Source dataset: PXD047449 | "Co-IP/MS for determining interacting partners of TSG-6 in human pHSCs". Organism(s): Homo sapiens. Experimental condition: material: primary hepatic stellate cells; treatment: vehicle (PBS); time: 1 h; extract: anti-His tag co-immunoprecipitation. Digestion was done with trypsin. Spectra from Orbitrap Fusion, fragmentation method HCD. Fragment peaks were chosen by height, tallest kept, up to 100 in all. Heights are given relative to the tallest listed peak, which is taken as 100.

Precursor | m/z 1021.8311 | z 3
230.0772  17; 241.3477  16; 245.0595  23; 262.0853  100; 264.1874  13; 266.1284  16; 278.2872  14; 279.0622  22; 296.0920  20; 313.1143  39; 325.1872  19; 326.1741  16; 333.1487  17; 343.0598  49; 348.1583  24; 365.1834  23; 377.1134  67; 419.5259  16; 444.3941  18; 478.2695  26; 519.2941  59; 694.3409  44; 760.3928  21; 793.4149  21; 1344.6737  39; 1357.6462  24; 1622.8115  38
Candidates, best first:
- NM[Oxidation]DPLNDNIATLLHQSSDKFVSELW[Dioxidation]K: 0.40
Neutral mass: 3062.471 Da
Peaks accounted for: [(365.1834, "y2 +W[Dioxidation]K"), (478.2695, "y3 +L"), (694.3409, "y5 +SE"), (793.4149, "y6 +V"), (1357.6462, "y11"), (1622.8115, "y13 +HQ"), (262.0853, "b2 +NM[Oxidation]"), (377.1134, "b3 +D"), (348.1583, "y2-NH3"), (245.0595, "b2-NH3"), (313.1143, "b3-CH4SO"), (230.0772, "internal ND"), (325.1872, "internal PLN"), (326.1741, "internal DPL")]